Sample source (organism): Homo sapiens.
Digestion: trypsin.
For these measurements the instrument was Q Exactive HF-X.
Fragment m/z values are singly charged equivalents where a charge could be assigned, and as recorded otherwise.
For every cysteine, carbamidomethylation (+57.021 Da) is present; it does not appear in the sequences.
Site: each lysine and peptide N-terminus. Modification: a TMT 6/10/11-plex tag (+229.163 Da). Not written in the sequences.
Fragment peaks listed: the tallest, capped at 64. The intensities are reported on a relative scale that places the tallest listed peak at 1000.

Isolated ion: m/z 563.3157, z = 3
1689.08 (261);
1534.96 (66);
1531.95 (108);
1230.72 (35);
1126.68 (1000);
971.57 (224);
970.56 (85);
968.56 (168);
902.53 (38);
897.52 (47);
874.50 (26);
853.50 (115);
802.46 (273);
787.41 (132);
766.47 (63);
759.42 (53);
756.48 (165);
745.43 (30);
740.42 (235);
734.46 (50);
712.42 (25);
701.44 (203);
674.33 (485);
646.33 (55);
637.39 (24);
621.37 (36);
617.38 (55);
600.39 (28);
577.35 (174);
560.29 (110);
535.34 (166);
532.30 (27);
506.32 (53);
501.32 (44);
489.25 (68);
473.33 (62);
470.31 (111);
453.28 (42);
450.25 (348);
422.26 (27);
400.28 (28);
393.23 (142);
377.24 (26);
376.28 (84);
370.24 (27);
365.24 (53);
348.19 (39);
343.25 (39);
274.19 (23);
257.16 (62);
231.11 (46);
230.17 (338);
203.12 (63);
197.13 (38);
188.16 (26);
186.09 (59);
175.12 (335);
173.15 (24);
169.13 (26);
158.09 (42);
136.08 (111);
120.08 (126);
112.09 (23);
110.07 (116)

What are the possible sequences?
* DGSANLVGQFPVVR | 0.99

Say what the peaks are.
112.09: immonium R-NH3
120.08: immonium F
158.09: y1-NH3
175.12: y1
230.17: whole tag
257.16: y2-NH3
274.19: y2
453.28: y4-NH3
470.31: y4
489.25: b3
532.30: a4
560.29: b4
617.38: y5
646.33: a5
674.33: b5
745.43: y6
759.42: a6
787.41: b6
802.46: y7

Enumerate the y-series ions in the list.
y1, y2, y4, y5, y6 and y7.

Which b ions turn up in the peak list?
b3, b4, b5 and b6.

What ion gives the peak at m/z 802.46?
The peak at m/z 802.46 is assigned to y7, which represents the last 7 residues (GQFPVVR), charge 1+.

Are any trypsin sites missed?
No missed cleavages.